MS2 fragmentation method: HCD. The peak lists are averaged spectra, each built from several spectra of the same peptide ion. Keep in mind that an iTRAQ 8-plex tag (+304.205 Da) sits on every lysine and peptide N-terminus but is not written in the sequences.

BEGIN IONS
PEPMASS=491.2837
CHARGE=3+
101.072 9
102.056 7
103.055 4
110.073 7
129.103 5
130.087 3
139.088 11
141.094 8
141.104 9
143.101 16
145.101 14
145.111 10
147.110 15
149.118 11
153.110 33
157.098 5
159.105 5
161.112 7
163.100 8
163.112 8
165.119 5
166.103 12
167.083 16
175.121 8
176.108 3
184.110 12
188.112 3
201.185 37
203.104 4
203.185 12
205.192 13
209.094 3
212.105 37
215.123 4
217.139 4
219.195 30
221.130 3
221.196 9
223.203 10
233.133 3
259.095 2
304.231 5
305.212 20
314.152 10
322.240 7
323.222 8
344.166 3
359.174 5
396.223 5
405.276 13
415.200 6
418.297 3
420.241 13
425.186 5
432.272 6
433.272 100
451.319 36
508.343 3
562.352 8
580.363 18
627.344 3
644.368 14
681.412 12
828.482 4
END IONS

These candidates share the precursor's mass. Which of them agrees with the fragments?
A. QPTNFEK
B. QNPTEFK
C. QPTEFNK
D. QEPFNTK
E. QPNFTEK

QPNFTEK, option E. b and y ion matches: 3 for A, 4 for B, 2 for C, 2 for D and 6 for E.

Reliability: 0.99
Labelled peaks: {"b(1)": 433.272, "y(1)": 451.319, "tag ion": 305.212, "y(2)": 580.363, "b(3)": 644.368, "a(1)": 405.276, "y(3)": 681.412, "Q immonium": 101.072, "y(2)-H2O": 562.352, "E immonium": 102.056, "internal PNF": 359.174, "y(4)": 828.482, "b(3)-NH3": 627.344}